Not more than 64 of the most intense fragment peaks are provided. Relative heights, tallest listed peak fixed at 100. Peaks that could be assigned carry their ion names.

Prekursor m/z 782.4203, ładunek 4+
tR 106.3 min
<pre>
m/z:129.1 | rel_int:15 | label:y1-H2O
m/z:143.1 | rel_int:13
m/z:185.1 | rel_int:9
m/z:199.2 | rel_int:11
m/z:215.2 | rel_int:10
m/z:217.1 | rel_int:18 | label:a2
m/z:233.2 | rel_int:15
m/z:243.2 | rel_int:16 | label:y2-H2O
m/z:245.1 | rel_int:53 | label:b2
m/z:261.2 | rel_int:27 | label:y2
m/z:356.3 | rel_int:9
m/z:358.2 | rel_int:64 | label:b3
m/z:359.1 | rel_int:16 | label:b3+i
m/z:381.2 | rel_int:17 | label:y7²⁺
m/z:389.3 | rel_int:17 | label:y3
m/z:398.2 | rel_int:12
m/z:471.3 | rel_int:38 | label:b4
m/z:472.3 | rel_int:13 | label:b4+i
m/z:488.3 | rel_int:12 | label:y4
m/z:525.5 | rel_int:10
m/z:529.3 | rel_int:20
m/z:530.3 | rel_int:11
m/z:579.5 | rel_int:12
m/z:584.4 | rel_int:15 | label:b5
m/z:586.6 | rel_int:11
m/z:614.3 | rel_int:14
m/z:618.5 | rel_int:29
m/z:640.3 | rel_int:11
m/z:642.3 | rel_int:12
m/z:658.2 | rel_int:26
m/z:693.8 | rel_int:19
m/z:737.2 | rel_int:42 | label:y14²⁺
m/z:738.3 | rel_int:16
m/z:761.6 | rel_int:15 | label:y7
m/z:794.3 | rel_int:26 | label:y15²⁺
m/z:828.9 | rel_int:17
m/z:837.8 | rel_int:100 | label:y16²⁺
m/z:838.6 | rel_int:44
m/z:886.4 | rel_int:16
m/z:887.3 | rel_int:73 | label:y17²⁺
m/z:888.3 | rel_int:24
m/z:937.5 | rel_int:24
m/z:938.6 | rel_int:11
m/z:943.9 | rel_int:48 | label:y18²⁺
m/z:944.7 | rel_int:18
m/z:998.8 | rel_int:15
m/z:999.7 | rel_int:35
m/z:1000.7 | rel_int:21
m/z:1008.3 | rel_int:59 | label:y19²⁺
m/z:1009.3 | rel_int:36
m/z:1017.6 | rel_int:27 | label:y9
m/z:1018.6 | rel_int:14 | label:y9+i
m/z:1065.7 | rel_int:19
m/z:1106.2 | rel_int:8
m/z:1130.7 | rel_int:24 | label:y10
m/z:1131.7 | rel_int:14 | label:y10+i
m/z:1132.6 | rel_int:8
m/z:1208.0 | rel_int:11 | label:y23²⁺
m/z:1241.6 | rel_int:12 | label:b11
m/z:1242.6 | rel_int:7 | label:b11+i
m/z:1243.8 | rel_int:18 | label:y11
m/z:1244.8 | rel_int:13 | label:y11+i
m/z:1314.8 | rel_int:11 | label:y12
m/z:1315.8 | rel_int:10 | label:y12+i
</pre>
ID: DELILEGNDIELVSNSAALIQQATTVKNK
ID confidence: very strong
Mods: none | Calculated mass: 3125.6456 Da | Error: +2.1 ppm | Intensity explained: 60% | Precursor neutral mass: 3125.652 Da

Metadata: Organism(s): Homo sapiens. Recorded for this sample: strain: HEK293T; material: cells; extract: GFP-Trap immunoprecipitate, on-bead tryptic digest. The proteins underwent trypsin digestion. Measured on Orbitrap Fusion (HCD). Low-resolution MS/MS; allow 0.5 m/z on fragment masses.